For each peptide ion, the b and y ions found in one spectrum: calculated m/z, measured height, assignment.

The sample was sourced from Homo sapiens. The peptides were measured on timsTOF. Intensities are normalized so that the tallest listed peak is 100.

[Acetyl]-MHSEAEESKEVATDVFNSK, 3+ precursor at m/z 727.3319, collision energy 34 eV
791.88 (rel. int. 100) <y(14)^2+>
935.44 (rel. int. 92) <y(17)^2+>
234.14 (rel. int. 79) <y(2)>
398.15 (rel. int. 76) <b(3)>
619.32 (rel. int. 74) <y(11)^2+>
311.12 (rel. int. 68) <b(2)>
650.28 (rel. int. 67) <b(11)^2+>
1109.55 (rel. int. 66) <y(10)>
527.19 (rel. int. 63) <b(4)>
891.92 (rel. int. 58) <y(16)^2+>
495.26 (rel. int. 57) <y(4)>
843.37 (rel. int. 55) <b(15)^2+>
662.84 (rel. int. 52) <y(12)^2+>
348.19 (rel. int. 51) <y(3)>
856.31 (rel. int. 51) <b(7)>
598.23 (rel. int. 46) <b(5)>
355.18 (rel. int. 45) <y(6)^2+>
709.35 (rel. int. 43) <y(6)>
594.32 (rel. int. 42) <y(5)>
536.22 (rel. int. 42) <b(9)^2+>
685.80 (rel. int. 42) <b(12)^2+>
943.35 (rel. int. 42) <b(8)>
793.84 (rel. int. 40) <b(14)^2+>
727.36 (rel. int. 39) <y(13)^2+>
827.40 (rel. int. 39) <y(15)^2+>
810.40 (rel. int. 39) <y(7)>
727.27 (rel. int. 38) <b(6)>
1003.97 (rel. int. 38) <y(18)^2+>
600.75 (rel. int. 35) <b(10)^2+>
881.44 (rel. int. 31) <y(8)>
980.50 (rel. int. 29) <y(9)>

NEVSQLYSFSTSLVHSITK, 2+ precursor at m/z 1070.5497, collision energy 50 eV
671.34 (rel. int. 100) <b(6)>
1469.76 (rel. int. 97) <y(13)>
985.57 (rel. int. 84) <y(9)>
585.34 (rel. int. 78) <y(5)>
343.16 (rel. int. 75) <b(3)>
1072.60 (rel. int. 67) <y(10)>
244.09 (rel. int. 64) <b(2)>
884.52 (rel. int. 63) <y(8)>
558.25 (rel. int. 62) <b(5)>
921.43 (rel. int. 57) <b(8)>
1219.67 (rel. int. 44) <y(11)>
1555.76 (rel. int. 34) <b(14)>
1306.70 (rel. int. 24) <y(12)>
448.28 (rel. int. 22) <y(4)>

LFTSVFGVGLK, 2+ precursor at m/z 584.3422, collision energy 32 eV
548.31 (rel. int. 100) <b(5)>
416.29 (rel. int. 95) <y(4)>
806.48 (rel. int. 74) <y(8)>
317.22 (rel. int. 60) <y(3)>
449.24 (rel. int. 50) <b(4)>
907.52 (rel. int. 48) <y(9)>
620.38 (rel. int. 45) <y(6)>
719.45 (rel. int. 38) <y(7)>
1054.59 (rel. int. 31) <y(10)>
473.31 (rel. int. 24) <y(5)>

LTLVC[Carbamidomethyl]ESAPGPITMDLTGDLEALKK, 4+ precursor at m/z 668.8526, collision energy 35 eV
899.98 (rel. int. 100) <y(17)^2+>
487.78 (rel. int. 86) <y(9)^2+>
873.50 (rel. int. 80) <y(8)>
601.83 (rel. int. 70) <y(11)^2+>
459.33 (rel. int. 65) <y(4)>
388.29 (rel. int. 64) <y(3)>
717.88 (rel. int. 55) <y(13)^2+>
822.95 (rel. int. 52) <y(15)^2+>
544.32 (rel. int. 51) <y(10)^2+>
851.46 (rel. int. 46) <y(16)^2+>
275.21 (rel. int. 43) <y(2)>
588.37 (rel. int. 43) <y(5)>
437.26 (rel. int. 42) <y(8)^2+>
716.36 (rel. int. 41) <b(6)>
328.22 (rel. int. 41) <b(3)>
667.36 (rel. int. 40) <y(12)^2+>
215.14 (rel. int. 35) <b(2)>
587.32 (rel. int. 34) <b(5)>
427.29 (rel. int. 33) <b(4)>
701.46 (rel. int. 33) <y(6)>
974.55 (rel. int. 33) <y(9)>
874.43 (rel. int. 29) <b(8)>
816.48 (rel. int. 28) <y(7)>
1125.56 (rel. int. 28) <b(11)>
971.49 (rel. int. 27) <b(9)>
1087.64 (rel. int. 24) <y(10)>
1434.75 (rel. int. 24) <y(13)>
1028.51 (rel. int. 23) <b(10)>
803.40 (rel. int. 22) <b(7)>
1333.70 (rel. int. 22) <y(12)>
935.50 (rel. int. 18) <y(18)^2+>
1547.83 (rel. int. 18) <y(14)>
1202.66 (rel. int. 18) <y(11)>
351.23 (rel. int. 13) <y(6)^2+>

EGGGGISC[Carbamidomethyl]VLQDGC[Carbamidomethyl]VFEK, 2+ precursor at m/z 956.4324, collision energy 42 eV
854.37 (rel. int. 100) <y(7)>
423.22 (rel. int. 79) <y(3)>
358.14 (rel. int. 78) <b(5)>
1095.51 (rel. int. 69) <y(9)>
471.22 (rel. int. 68) <b(6)>
558.25 (rel. int. 57) <b(7)>
1058.49 (rel. int. 53) <b(11)>
718.28 (rel. int. 51) <b(8)>
739.34 (rel. int. 51) <y(6)>
982.43 (rel. int. 44) <y(8)>
1441.65 (rel. int. 40) <y(12)>
1173.52 (rel. int. 39) <b(12)>
522.29 (rel. int. 37) <y(4)>
817.35 (rel. int. 37) <b(9)>
301.11 (rel. int. 35) <b(4)>
1489.64 (rel. int. 33) <b(15)>
930.43 (rel. int. 29) <b(10)>
1194.58 (rel. int. 28) <y(10)>
276.16 (rel. int. 24) <y(2)>

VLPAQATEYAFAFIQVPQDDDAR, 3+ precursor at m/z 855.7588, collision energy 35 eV
816.35 (rel. int. 100) <y(7)>
361.18 (rel. int. 47) <y(3)>
408.68 (rel. int. 44) <y(7)^2+>
522.24 (rel. int. 44) <y(9)^2+>
509.31 (rel. int. 43) <b(5)>
458.21 (rel. int. 41) <y(8)^2+>
681.39 (rel. int. 35) <b(7)>
578.78 (rel. int. 33) <y(10)^2+>
973.50 (rel. int. 31) <b(9)>
381.25 (rel. int. 27) <b(4)>
213.16 (rel. int. 26) <b(2)>
810.44 (rel. int. 26) <b(8)>
310.21 (rel. int. 25) <b(3)>
1156.56 (rel. int. 25) <y(10)>
1262.64 (rel. int. 22) <b(12)>
1303.63 (rel. int. 21) <y(11)>
719.30 (rel. int. 21) <y(6)>
687.84 (rel. int. 20) <y(12)^2+>
1191.60 (rel. int. 20) <b(11)>
915.42 (rel. int. 18) <y(8)>
1177.06 (rel. int. 18) <y(21)^2+>
1093.01 (rel. int. 17) <y(19)^2+>
652.32 (rel. int. 17) <y(11)^2+>
476.21 (rel. int. 16) <y(4)>
1028.98 (rel. int. 15) <y(18)^2+>
761.37 (rel. int. 14) <y(13)^2+>
1044.54 (rel. int. 14) <b(10)>
1409.71 (rel. int. 14) <b(13)>
580.35 (rel. int. 13) <b(6)>
1128.53 (rel. int. 12) <y(20)^2+>
591.24 (rel. int. 12) <y(5)>
1043.48 (rel. int. 7) <y(9)>

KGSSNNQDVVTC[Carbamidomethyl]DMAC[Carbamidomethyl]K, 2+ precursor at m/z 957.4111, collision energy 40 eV
784.28 (rel. int. 100) <y(6)>
624.25 (rel. int. 96) <y(5)>
307.14 (rel. int. 77) <y(2)>
474.23 (rel. int. 62) <b(5)>
885.33 (rel. int. 39) <y(7)>
831.36 (rel. int. 23) <b(8)>
1405.60 (rel. int. 23) <b(13)>

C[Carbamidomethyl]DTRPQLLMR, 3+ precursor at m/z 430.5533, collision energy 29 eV
507.80 (rel. int. 100) <y(8)^2+>
565.31 (rel. int. 55) <y(9)^2+>
630.27 (rel. int. 49) <b(5)>
419.24 (rel. int. 36) <y(3)>
492.75 (rel. int. 32) <b(8)^2+>
306.16 (rel. int. 30) <y(2)>
757.44 (rel. int. 29) <y(6)>
210.13 (rel. int. 29) <y(3)^2+>
315.64 (rel. int. 28) <b(5)^2+>
532.33 (rel. int. 26) <y(4)>
758.33 (rel. int. 25) <b(6)>
276.06 (rel. int. 24) <b(2)>
379.22 (rel. int. 22) <y(6)^2+>
533.21 (rel. int. 22) <b(4)>
457.27 (rel. int. 15) <y(7)^2+>
660.39 (rel. int. 15) <y(5)>
379.67 (rel. int. 15) <b(6)^2+>

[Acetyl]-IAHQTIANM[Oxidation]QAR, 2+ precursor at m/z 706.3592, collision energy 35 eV
706.33 (rel. int. 100) <y(6)>
593.30 (rel. int. 87) <b(5)>
1048.52 (rel. int. 85) <y(9)>
920.46 (rel. int. 75) <y(8)>
521.25 (rel. int. 72) <y(4)>
706.39 (rel. int. 41) <b(6)>
635.29 (rel. int. 40) <y(5)>

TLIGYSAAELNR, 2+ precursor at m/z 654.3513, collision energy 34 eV
980.48 (rel. int. 100) <y(9)>
760.39 (rel. int. 79) <y(7)>
673.36 (rel. int. 44) <y(6)>
923.46 (rel. int. 37) <y(8)>
1093.56 (rel. int. 29) <y(10)>
215.14 (rel. int. 27) <b(2)>
328.22 (rel. int. 20) <b(3)>
906.46 (rel. int. 20) <b(9)>
385.24 (rel. int. 16) <b(4)>
548.31 (rel. int. 16) <b(5)>
289.16 (rel. int. 15) <y(2)>
531.29 (rel. int. 14) <y(4)>
1133.58 (rel. int. 11) <b(11)>
402.25 (rel. int. 8) <y(3)>
602.33 (rel. int. 8) <y(5)>
1206.65 (rel. int. 8) <y(11)>
635.34 (rel. int. 7) <b(6)>
777.41 (rel. int. 7) <b(8)>

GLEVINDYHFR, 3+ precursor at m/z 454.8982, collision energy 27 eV
851.38 (rel. int. 100) <y(6)>
737.34 (rel. int. 53) <y(5)>
426.19 (rel. int. 52) <y(6)^2+>
482.74 (rel. int. 50) <y(7)^2+>
532.27 (rel. int. 43) <y(8)^2+>
322.19 (rel. int. 36) <y(2)>
964.46 (rel. int. 29) <y(7)>
622.31 (rel. int. 27) <y(4)>
369.17 (rel. int. 23) <y(5)^2+>
230.13 (rel. int. 21) <y(3)^2+>
311.66 (rel. int. 19) <y(4)^2+>
459.25 (rel. int. 17) <y(3)>
904.44 (rel. int. 16) <b(8)>
596.79 (rel. int. 15) <y(9)^2+>
300.16 (rel. int. 13) <b(3)>
1063.53 (rel. int. 11) <y(8)>